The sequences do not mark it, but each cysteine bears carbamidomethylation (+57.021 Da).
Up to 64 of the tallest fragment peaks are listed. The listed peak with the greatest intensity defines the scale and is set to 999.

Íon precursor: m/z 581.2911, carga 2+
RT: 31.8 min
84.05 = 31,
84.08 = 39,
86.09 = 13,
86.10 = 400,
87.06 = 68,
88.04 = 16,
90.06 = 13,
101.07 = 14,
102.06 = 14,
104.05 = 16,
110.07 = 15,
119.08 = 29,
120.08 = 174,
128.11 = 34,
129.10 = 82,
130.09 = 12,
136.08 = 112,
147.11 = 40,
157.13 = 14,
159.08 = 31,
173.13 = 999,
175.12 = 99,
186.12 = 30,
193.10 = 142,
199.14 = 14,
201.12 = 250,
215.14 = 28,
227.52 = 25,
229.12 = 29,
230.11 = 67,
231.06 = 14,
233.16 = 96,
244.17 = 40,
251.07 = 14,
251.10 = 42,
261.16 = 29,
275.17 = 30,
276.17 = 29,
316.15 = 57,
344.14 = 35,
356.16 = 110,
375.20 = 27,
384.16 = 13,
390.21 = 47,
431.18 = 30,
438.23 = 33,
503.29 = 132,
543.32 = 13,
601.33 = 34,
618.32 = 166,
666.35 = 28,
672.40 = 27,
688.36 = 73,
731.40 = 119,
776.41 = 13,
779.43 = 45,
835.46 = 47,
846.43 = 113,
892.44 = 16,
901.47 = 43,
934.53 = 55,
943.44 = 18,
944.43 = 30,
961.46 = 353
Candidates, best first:
1. SLDDLDLNTR | 0.99
Calculated mass: 1160.5673 Da | Matched intensity: 62% | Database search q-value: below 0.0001 | Source protein: DEAD/DEAH box helicase (MXAN_4864, Q1D2V0) | Location: 106-115 | Observed mass: 1160.568 Da | Residues whose order the peaks leave open: S1-L2
Assigned peaks: 173.13 [a2], 86.10 [immonium L/I], 961.46 [y8], 201.12 [b2], 618.32 [y5], 503.29 [y4], 731.40 [y6], 846.43 [y7], 175.12 [y1], 87.06 [immonium N], 316.15 [b3], 390.21 [y3], 344.14 [LDD internal], 431.18 [b4], 944.43 [y8-17], 276.17 [y2], 229.12 [LD internal], 943.44 [y8-18], 88.04 [immonium D], 231.06 [DD internal]

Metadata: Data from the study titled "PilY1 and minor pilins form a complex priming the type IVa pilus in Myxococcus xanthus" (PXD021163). The sample was taken from Myxococcus xanthus DK 1622. The study asks how PilY1 and four minor pilins contribute to type IVa pilus extension in Myxococcus xanthus. Label-free proteomics was used on whole-cell extracts of cells grown on CTT agar and on pull-downs of tagged PilY1.3 or PilW3 against tagged GFP controls, to find interaction partners within the pilus machine. Conditions of this sample: strain: DK1622 derivative. The digesting enzyme was trypsin. Acquired on Q Exactive.